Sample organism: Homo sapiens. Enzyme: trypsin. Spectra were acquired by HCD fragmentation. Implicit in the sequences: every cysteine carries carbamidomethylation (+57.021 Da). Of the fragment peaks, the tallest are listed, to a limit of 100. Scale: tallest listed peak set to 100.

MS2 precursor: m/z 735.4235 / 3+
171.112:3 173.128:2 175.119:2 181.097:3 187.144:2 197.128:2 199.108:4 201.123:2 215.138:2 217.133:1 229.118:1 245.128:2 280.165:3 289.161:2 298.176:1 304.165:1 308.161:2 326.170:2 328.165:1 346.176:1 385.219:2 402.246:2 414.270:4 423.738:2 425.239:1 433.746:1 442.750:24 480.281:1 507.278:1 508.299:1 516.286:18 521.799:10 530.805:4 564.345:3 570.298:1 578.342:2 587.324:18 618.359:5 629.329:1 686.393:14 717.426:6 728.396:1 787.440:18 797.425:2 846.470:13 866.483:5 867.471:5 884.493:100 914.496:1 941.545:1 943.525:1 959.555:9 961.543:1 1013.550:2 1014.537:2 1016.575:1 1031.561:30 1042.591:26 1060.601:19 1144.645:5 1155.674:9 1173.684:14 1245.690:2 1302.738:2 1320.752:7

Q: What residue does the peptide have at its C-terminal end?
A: That is arginine (R).

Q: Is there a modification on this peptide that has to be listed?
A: None to report.

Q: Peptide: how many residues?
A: It has 20 residues.

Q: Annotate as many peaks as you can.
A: y8 = 884.49, y9 = 1031.56, b10-H2O = 1042.59, y8 2+ = 442.75, b10 = 1060.60, y5 = 587.32, y4 = 516.29, y7 = 787.44, b11 = 1173.68, y6 = 686.39, b8 = 846.47, b10-H2O 2+ = 521.80, b11-H2O = 1155.67, b9 = 959.56, b12 = 1320.75, b7 = 717.43, y8-H2O = 866.48, y10 = 1144.65, b6 = 618.36, b10 2+ = 530.81, b2-NH3 = 199.11, b4 = 414.27, int. VA = 171.11, b11-H2O 2+ = 578.34, int. LT-H2O = 197.13, y1 = 175.12, b12-H2O = 1302.74, y2 = 289.16, b8 2+ = 423.74, y9-H2O = 1013.55, int. LT = 215.14, int. TV-CO = 173.13, y11 = 1245.69, y3 = 402.25, y9-NH3 = 1014.54, y3-NH3 = 385.22, int. FP = 245.13, int. TV = 201.12, int. LT-CO = 187.14, int. FP-CO = 217.13, int. FPT-H2O = 328.17, y9-H2O 2+ = 507.28, b9 2+ = 480.28, int. FPT = 346.18, b3-NH3 = 298.18, y8-H2O 2+ = 433.75, int. VE = 229.12, int. VGF = 304.17, b9-H2O = 941.55, y5-NH3 = 570.30

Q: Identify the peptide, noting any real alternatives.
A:
#1 KSVVGFVELTIFPTVANLNR: very strong